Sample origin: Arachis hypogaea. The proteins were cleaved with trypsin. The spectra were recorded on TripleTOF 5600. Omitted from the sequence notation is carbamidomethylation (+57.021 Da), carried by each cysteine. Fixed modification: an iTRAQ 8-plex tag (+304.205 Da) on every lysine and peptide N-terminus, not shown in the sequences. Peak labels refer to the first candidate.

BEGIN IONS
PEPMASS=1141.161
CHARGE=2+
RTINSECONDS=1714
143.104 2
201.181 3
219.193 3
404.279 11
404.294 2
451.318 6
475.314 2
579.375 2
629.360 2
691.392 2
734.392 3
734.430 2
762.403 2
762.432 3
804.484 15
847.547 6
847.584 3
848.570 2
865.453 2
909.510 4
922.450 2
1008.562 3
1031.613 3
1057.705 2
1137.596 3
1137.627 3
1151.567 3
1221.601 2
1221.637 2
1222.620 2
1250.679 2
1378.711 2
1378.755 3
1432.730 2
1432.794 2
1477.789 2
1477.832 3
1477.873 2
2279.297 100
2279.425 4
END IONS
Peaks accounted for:
* 404.279 = b1
* 451.318 = y1
* 475.314 = b2
* 579.375 = y2
* 691.392 = b4
* 734.430 = a5
* 762.432 = b5
* 804.484 = y4
* 909.510 = b6
* 1008.562 = b7
* 1031.613 = y6
* 1137.596 = b8
* 1250.679 = b9
* 1378.755 = b10
* 1477.832 = b11
Rank 1: VASEAFVEIQVPQQK (prob. 0.99)
Mods: only the fixed ones
Elemental formula: C89[13C]14H169N25[15N]2O30
Theoretical neutral mass: 2280.2939 Da
Matched intensity: 28%
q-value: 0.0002